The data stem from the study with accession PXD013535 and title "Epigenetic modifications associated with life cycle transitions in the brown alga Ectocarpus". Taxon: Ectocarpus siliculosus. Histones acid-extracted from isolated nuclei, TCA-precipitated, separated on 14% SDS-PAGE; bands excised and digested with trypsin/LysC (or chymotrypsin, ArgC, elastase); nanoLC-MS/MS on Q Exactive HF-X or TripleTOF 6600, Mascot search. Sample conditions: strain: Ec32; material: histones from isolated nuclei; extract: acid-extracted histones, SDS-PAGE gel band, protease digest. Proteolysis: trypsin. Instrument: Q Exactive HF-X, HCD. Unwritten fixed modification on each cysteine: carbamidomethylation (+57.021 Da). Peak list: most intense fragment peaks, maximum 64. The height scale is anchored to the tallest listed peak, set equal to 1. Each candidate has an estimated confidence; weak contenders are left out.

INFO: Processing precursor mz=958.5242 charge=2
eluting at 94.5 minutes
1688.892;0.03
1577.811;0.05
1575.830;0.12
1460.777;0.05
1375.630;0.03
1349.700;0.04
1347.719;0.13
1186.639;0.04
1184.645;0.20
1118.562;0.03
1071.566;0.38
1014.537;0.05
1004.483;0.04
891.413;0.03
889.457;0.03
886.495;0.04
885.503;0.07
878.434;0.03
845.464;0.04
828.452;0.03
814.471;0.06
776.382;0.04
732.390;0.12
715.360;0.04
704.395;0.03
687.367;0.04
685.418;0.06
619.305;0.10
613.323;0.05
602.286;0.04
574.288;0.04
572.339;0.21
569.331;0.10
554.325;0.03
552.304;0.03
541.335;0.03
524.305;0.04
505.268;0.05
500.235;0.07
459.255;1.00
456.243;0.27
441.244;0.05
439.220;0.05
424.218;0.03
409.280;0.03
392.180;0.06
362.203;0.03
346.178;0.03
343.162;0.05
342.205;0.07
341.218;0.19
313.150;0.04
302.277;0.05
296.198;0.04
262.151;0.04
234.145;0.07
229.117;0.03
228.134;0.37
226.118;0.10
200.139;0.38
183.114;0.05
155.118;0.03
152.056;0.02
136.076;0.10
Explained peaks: 234.145 -> y2 +SK; 362.203 -> y3 +Q; 459.255 -> y4 +P; 572.339 -> y5 +L; 685.418 -> y6 +I; 814.471 -> y7 +E; 885.503 -> y8 +A; 1014.537 -> y9 +E; 1071.566 -> y10 +G; 1184.645 -> y11 +I; 1347.719 -> y12 +Y; 1460.777 -> y13 +L; 1575.830 -> y14 +D; 1688.892 -> y15 +I; 228.134 -> b2 +NL; 341.218 -> b3 +I; 456.243 -> b4 +D; 569.331 -> b5 +L; 732.390 -> b6 +Y; 845.464 -> b7 +I; 441.244 -> y4-H2O; 554.325 -> y5-H2O; 439.220 -> b4-NH3; 552.304 -> b5-NH3; 715.360 -> b6-NH3; 828.452 -> b7-NH3; 200.139 -> a2; 541.335 -> a5; 704.395 -> a6; 226.118 -> int(PQ); 229.117 -> int(ID); 313.150 -> int(PQS); 392.180 -> int(DLY); 505.268 -> int(IDLY); 136.076 -> Imm-Y
Putative peptide: NLIDLYIGEAEILPQSK [confident]
Formula: C87H142N20O28
Precursor mass error: +1.9 ppm
Matched intensity: 79%
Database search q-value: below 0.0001
Source protein: Soluble pyridine nucleotide transhydrogenase (Esi_0014_0002, D8LER9)
Location: 28-44
Protein's organism: Ectocarpus siliculosus
Neutral mass: 1915.034 Da
Order taken from the database: N1-L2, S16-K17